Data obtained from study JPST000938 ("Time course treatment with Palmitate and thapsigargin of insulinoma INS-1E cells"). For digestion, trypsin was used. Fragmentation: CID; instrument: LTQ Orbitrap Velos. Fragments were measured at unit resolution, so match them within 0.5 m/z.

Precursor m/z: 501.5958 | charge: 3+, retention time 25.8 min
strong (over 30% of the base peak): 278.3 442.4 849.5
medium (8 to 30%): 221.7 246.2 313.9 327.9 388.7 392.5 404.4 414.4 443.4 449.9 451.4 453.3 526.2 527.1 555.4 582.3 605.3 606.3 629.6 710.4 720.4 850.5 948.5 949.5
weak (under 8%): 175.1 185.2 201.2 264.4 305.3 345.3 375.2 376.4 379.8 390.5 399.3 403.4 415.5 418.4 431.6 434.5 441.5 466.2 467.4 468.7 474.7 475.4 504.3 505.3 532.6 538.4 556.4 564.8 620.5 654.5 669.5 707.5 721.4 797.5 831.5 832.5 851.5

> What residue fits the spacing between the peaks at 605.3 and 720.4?
The peaks are 115.1 apart, matching aspartate (D) with residue mass 115.0.

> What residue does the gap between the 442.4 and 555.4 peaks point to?
The peaks are 113.0 apart, matching leucine or isoleucine (L/I) with residue mass 113.1.

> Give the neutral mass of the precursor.
Mass (neutral) 1501.766 Da, computed as (m/z − 1.00728) × 3.

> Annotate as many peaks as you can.
175.1  y1+ +R
246.2  y2+ +A
375.2  y3+ +E
504.3  y4+ +E
605.3  y5+ +T
720.4  y6+ +D
849.5  y7+ +E
948.5  y8+ +V
442.4  b1+ +[iTRAQ8plex]-H
221.7  b1++
555.4  b2+ +I
278.3  b2++
654.5  b3+ +V
327.9  b3++
392.5  b4++ +E
449.9  b5++ +D
629.6  b8++ +TEE
831.5  y7-H2O+
414.4  a1+
443.4  b1+ M+1
556.4  b2+ M+1
606.3  y5+ M+1
721.4  y6+ M+1
832.5  y7-H2O+ M+1
850.5  y7+ M+1
949.5  y8+ M+1

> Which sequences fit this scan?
{"[iTRAQ8plex]-HIVEDTEEAR": "99%"}

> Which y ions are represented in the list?
y1, y2, y3, y4, y5, y6, y7 and y8.